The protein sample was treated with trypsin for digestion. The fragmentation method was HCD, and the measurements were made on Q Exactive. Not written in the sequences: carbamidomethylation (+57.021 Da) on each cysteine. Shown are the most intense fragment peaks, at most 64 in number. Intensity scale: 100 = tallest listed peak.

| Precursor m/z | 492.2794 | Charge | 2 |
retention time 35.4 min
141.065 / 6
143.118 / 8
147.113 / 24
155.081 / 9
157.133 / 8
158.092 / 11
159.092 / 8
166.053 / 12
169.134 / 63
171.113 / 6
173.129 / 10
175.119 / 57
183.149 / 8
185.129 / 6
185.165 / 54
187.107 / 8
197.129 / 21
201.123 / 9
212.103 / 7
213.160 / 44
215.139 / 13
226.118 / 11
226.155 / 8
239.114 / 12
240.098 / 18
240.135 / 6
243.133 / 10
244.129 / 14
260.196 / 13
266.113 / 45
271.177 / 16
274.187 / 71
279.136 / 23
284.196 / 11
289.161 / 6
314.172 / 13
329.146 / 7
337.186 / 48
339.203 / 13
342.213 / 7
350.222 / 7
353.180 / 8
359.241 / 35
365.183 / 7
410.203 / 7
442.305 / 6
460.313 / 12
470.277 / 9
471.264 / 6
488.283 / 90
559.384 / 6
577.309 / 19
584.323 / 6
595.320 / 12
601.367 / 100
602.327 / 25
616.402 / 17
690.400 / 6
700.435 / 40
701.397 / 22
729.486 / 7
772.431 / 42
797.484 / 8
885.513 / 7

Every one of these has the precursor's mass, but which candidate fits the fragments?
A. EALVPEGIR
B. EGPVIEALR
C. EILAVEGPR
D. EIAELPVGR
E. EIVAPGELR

B fits best.

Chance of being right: 0.99
Peak identities:
y1+: 175.119
y3+: 359.241
y4+: 488.283
y5+: 601.367
y6+: 700.435
y7+: 797.484
y1-NH3+: 158.092
y2-NH3+: 271.177
y3-NH3+: 342.213
y4-H2O+: 470.277
b3-H2O+: 266.113
b4-H2O+: 365.183
IEA internal: 314.172
Likely interfering peptide: VLAVGGVDVR (2+, m/z 492.80): b2+ 213.160, y2+ 274.187, b3+ 284.196, y6+ 602.327, y7+ 701.397, y8+ 772.431, y9+ 885.513